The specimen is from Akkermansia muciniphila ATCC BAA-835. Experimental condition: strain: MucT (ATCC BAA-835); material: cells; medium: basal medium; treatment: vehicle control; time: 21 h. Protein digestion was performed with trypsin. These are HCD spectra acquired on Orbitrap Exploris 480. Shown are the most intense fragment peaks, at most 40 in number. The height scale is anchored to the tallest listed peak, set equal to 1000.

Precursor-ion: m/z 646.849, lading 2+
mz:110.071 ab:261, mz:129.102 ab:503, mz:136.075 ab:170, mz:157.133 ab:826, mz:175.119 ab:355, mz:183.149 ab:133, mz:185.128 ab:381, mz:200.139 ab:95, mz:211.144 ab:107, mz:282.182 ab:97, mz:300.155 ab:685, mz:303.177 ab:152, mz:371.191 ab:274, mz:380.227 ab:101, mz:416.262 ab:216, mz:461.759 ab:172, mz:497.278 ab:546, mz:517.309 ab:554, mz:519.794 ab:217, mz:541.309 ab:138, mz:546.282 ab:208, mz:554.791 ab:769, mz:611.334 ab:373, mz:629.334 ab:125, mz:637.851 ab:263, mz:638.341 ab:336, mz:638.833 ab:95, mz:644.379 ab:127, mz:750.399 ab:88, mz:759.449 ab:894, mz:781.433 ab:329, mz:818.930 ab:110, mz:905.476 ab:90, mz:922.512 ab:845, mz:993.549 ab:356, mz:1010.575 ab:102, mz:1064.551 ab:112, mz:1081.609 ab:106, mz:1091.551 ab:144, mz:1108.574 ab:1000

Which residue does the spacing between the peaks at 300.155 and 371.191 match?
Between the peaks lies a gap of 71.036, matching alanine (A), for which the residue mass is 71.037.

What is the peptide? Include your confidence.
ALDAYNKTLQR
Reliability: 0.90

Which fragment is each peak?
175.119 [y(1)], 303.177 [y(2)], 416.262 [y(3)], 517.309 [y(4)], 759.449 [y(6)], 380.227 [y(6)²⁺], 922.512 [y(7)], 461.759 [y(7)²⁺], 993.549 [y(8)], 497.278 [y(8)²⁺], 1108.574 [y(9)], 554.791 [y(9)²⁺], 611.334 [y(10)²⁺], 185.128 [b(2)], 300.155 [b(3)], 371.191 [b(4)], 905.476 [y(7)-NH3], 1091.551 [y(9)-NH3], 546.282 [y(9)-NH3²⁺], 157.133 [a(2)], 637.851 [p-H2O²⁺], 638.341 [p-NH3²⁺], 136.075 [imm. Y]